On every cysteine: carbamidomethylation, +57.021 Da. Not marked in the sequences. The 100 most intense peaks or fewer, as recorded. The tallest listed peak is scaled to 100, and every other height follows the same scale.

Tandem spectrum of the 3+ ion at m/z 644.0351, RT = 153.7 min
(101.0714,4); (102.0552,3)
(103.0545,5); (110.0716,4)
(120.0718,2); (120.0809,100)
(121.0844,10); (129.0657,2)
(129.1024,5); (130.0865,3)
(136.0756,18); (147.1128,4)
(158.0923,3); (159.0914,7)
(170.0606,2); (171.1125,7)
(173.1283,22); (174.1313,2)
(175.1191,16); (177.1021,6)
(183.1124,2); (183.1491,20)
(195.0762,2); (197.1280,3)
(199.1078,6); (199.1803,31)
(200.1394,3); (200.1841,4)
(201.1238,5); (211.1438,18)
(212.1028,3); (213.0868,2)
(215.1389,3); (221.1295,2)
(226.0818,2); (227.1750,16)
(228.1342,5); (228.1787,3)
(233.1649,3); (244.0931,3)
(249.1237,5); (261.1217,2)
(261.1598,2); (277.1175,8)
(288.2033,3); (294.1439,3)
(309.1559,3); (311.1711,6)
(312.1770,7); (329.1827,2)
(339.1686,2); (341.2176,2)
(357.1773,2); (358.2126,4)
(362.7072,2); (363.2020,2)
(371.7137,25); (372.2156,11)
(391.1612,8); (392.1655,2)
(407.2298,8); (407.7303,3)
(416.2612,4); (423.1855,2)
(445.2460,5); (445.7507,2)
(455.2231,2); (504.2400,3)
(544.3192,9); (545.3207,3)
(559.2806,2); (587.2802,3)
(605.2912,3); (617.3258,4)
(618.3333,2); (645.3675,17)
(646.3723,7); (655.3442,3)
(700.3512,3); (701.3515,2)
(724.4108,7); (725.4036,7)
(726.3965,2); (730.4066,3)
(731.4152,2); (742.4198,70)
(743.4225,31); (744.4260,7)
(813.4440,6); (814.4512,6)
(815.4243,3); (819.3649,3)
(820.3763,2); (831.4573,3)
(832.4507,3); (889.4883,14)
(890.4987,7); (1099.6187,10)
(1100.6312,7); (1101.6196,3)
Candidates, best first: {"LIFENLTPLFPTQQLR": 0.99}
PTMs: none
Calculated mass: 1929.0724 Da
Share of listed intensity explained: 75%
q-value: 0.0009
Observed mass: 1929.083 Da
Stretches of unproven order: F3-N5, P8-L9, P11-T12
Ion assignments: Q immonium = 101.0714, E immonium = 102.0552, F immonium = 120.0809, F immonium isotope = 121.0844, y1-NH3 = 158.0923, internal TP-CO = 171.1125, y1 = 175.1191, internal PL-CO = 183.1491, internal LT-H2O = 197.1280, internal TP = 199.1078, a2 = 199.1803, internal NL-CO = 200.1394, a2 isotope = 200.1841, internal PL = 211.1438, internal LT = 215.1389, internal EN-H2O = 226.0818, b2 = 227.1750, internal NL = 228.1342, b2 isotope = 228.1787, internal IF-CO = 233.1649, internal EN = 244.0931, internal FE-CO = 249.1237, internal IF = 261.1598, internal FE = 277.1175, y2 = 288.2033, internal NLT-H2O = 311.1711, internal NLT = 329.1827, internal ENL-H2O = 339.1686, internal ENL = 357.1773, internal PLF = 358.2126, y6-H2O 2+ = 362.7072, y6-NH3 2+ = 363.2020, y6 2+ = 371.7137, y6 2+ isotope = 372.2156, internal FEN = 391.1612, internal FEN isotope = 392.1655, y3 = 416.2612, y7 2+ = 445.2460, y7 2+ isotope = 445.7507, internal PTQQ = 455.2231, y4 = 544.3192, y4 isotope = 545.3207, b5 = 617.3258, b5 isotope = 618.3333, y6-H2O = 724.4108, y6-NH3 = 725.4036, b6 = 730.4066, b6 isotope = 731.4152, y6 = 742.4198, y6 isotope = 743.4225, y6 2nd isotope = 744.4260, b7-H2O = 813.4440, b7-H2O isotope = 814.4512, b7 = 831.4573, y7 = 889.4883, y7 isotope = 890.4987, y9 = 1099.6187, y9 isotope = 1100.6312

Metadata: Proteolysis was carried out with trypsin. MS instrument: Q Exactive | fragmentation: HCD.